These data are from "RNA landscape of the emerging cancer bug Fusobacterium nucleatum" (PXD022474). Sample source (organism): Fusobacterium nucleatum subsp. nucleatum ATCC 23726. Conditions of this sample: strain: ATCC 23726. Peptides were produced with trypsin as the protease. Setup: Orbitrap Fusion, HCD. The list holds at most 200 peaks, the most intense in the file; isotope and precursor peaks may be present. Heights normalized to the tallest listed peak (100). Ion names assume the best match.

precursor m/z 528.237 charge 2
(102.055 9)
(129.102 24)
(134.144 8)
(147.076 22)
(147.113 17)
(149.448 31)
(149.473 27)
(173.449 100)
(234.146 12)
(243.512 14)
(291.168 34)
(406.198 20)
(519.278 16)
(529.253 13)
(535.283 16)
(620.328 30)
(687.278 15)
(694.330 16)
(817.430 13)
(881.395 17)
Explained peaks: 147.113 -> y1, 291.168 -> y3, 406.198 -> y4, 519.278 -> y5, 620.328 -> y6, 881.395 -> y8, 129.102 -> y1-18, 147.076 -> a2
Leading candidate: SSNM[Oxidation]TLDSGK (99%)
Formula: C40H70N12O19S; Calculated monoisotopic mass: 1054.4601 Da; Explained intensity: 40%; Bond coverage: 6 of 9; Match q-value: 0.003; Protein's organism: Fusobacterium nucleatum; Observed mass: 1054.459 Da; Order not shown by the fragments: N3-M4, S8-G9